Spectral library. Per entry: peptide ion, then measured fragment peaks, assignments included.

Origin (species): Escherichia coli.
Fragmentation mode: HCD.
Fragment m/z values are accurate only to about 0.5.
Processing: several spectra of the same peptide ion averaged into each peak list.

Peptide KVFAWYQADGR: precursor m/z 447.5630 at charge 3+
213.31 150
215.15 128 y2-NH3
232.23 999 y2
233.14 98
248.07 116
264.67 109
270.25 171
302.40 123
322.19 161
332.34 133
333.24 336
347.20 192 y3
350.19 112
363.33 382
364.32 107
375.42 133 b3
405.28 165
418.30 764 y4
419.26 134 y4 iso1
428.24 155
492.38 123
496.26 393
528.47 131
529.34 551
530.23 116
546.32 539 y5
547.30 156 y5 iso1
591.48 193
592.46 124
604.51 202
632.42 287 b5
633.27 142 b5 iso1
674.35 130
682.38 972
683.36 229
709.37 231 y6
761.59 404
762.59 219
795.44 428 b6
796.43 249 b6 iso1
Match probability: 99%